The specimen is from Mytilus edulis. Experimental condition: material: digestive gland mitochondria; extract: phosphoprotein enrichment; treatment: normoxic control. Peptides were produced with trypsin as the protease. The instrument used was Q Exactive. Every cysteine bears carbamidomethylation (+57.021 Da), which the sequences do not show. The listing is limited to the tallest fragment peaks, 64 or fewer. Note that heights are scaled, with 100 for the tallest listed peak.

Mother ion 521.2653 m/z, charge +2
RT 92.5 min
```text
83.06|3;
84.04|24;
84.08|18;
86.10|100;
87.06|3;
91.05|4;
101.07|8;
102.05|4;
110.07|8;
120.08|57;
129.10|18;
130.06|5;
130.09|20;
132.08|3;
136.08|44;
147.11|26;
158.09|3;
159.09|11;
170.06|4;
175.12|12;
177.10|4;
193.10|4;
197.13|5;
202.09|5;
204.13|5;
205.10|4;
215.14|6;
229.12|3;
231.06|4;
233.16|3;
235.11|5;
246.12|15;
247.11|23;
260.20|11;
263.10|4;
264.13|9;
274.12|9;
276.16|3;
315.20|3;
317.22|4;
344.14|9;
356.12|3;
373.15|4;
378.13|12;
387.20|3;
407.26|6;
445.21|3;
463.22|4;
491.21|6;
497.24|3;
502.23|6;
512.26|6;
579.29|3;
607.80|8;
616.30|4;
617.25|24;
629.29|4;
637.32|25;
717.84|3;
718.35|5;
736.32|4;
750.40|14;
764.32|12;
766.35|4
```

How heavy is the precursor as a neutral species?
1040.516 Da. Working: subtract the proton mass 1.00728 from the m/z, then multiply by 2.

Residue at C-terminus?
Lysine (K)

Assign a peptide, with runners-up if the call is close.
QYIDDFIK, 99%

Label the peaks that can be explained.
86.10 = imm. L/I | 120.08 = imm. F | 136.08 = imm. Y | 147.11 = y1 | 637.32 = y5 | 617.25 = b5-H2O | 84.04 = imm. Q-NH3 | 130.09 = y1-NH3 | 84.08 = imm. K-NH3 | 129.10 = y1-H2O | 750.40 = y6 | 378.13 = int DDF | 764.32 = b6-H2O | 260.20 = y2 | 274.12 = b2-H2O | 264.13 = a2 | 344.14 = int IDD | 101.07 = a1 | 407.26 = y3 | 491.21 = int IDDF | 502.23 = b4-H2O | 512.26 = precursor-H2O^2+ | 235.11 = int DF-CO | 263.10 = int DF | 231.06 = int DD | 387.20 = b3-H2O | 229.12 = int ID

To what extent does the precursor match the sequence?
Calculated m/z 521.2662 implies an error of -1.7 ppm.

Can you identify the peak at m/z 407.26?
The signal at m/z 407.26 corresponds to y3, namely the last 3 residues (FIK), charge 1+.

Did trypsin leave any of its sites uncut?
No site was missed.